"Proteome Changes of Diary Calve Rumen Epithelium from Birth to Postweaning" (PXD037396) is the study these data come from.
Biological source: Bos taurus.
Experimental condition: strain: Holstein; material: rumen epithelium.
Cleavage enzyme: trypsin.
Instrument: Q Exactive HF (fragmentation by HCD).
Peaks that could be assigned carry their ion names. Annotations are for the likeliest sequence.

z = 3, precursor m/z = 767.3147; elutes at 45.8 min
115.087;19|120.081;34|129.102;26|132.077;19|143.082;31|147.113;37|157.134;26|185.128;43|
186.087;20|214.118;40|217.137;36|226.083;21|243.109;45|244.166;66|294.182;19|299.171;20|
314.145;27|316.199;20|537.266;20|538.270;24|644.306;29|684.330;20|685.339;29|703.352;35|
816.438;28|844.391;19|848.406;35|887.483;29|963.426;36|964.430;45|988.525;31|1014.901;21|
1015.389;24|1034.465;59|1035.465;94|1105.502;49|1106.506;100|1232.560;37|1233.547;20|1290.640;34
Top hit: none found